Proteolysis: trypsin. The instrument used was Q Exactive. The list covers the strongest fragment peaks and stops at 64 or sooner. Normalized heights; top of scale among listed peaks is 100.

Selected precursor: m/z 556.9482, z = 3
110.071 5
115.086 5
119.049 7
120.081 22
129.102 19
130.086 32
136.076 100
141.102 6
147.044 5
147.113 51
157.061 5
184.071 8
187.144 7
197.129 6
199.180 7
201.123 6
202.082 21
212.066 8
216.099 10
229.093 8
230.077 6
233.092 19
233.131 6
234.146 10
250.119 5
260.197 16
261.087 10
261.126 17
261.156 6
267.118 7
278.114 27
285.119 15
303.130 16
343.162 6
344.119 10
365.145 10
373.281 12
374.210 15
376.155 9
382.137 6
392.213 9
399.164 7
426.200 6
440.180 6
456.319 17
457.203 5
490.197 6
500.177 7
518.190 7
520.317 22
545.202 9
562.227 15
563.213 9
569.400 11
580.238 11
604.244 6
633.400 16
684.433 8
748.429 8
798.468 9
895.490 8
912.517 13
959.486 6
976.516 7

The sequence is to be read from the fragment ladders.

Precursor neutral mass is 1667.823 Da (m/z 556.9482, charge state 3+).

y series | from C-terminus | start H2O + H+ (19.018):
y1 147.113: +128.095 = K
y2 260.197: +113.084 = L/I
y3 373.281: +113.084 = L/I
y4 520.317: +147.036 = M(+15.99)
y5 633.400: +113.083 = L/I
y6 748.429: +115.029 = D
y8 976.516: +228.087 = a gap, perhaps M + P, or N + N
Going from the last y ion to the whole peptide (MH+): 692.31 = an unread stretch

Reading the b ions from the N-terminus, with a proton (1.007) as the start:
b2 278.114: +277.107 = a gap, perhaps N + Y
b3 365.145: +87.031 = S
b5 580.238: +215.093 = a gap, perhaps N + T, or Q + S

The complement of y 976.516 lies 113.08 from b 580.238: L/I

That gives [277.107]S[215.093]L[228.087]DLM(+15.99)LLK; these steps do not settle the rest. Read L as L or I.

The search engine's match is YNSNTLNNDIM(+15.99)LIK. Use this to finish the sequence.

- YN: calculated 277.106, observed 277.107
- NT: calculated 215.091, observed 215.093
- NN: calculated 228.086, observed 228.087
Its calculated mass is 1667.819 Da, and the precursor gives 1667.823.

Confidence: secure
Interpreted peaks: y1-H2O (129.102); y1-NH3 (130.086); imm Y (136.076); y1 (147.113); int NS-H2O (184.071); y3²⁺ (187.144); int NS (202.082); int NT (216.099); int NN (229.093); int ND (230.077); int IM(+15.99)-CO (233.131); a2 (250.119); y2 (260.197); b2-NH3 (261.087); int IM(+15.99) (261.126); b2 (278.114); int SNT-H2O (285.119); int SNT (303.130); int NDI (343.162); int NND (344.119); b3 (365.145); y3 (373.281); int IM(+15.99)L (374.210); int DIM(+15.99) (376.155); y4-CH4SO (456.319); int LNND (457.203); int NDIM(+15.99) (490.197); y4 (520.317); b5-H2O (562.227); b5-NH3 (563.213); y5-CH4SO (569.400); b5 (580.238); y5 (633.400); y6-CH4SO (684.433); y6 (748.429); y7-CH4SO (798.468); y8-CH4SO (912.517); y8-NH3 (959.486); y8 (976.516)